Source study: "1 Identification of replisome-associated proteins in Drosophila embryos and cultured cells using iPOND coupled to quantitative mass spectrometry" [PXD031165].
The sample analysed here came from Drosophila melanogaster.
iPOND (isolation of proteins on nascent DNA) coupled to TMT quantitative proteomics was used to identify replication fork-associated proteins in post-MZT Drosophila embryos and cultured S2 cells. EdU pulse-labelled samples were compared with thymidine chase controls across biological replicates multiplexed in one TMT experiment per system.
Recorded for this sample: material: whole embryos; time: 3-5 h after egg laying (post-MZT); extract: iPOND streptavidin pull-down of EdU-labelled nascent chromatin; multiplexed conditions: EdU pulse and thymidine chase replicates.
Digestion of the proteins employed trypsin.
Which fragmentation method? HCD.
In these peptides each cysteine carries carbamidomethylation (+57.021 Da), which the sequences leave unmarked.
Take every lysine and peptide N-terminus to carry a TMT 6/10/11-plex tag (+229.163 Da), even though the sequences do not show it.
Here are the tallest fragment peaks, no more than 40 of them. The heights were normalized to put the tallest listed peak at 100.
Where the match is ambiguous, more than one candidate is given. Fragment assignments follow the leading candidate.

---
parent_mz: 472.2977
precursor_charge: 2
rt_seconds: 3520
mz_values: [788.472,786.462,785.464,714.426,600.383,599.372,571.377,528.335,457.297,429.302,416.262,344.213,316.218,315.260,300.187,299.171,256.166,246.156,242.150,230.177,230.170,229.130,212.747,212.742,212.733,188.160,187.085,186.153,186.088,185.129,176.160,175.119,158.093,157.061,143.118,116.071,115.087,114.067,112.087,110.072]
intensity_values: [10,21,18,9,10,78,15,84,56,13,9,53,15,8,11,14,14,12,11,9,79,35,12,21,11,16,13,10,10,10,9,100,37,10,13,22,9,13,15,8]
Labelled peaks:
mz,ion
175.119,y1
246.156,y2
416.262,y4
600.383,y6
344.213,b1
457.297,b2
528.335,b3
599.372,b4
158.093,y1-NH3
229.130,y2-NH3
316.218,a1
429.302,a2
571.377,a4
185.129,int. IA
242.150,int. AAV
256.166,int. IAA
112.087,immonium R-NH3
230.170,intact tag
Match: NIAAVAR (near certain, 99%)
Modifications: only the fixed ones
Error: -0.5 ppm
Cleavages seen: 6 of 6
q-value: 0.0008
Taxon: Drosophila melanogaster
Precursor neutral mass: 942.581 Da
Order taken from the database: none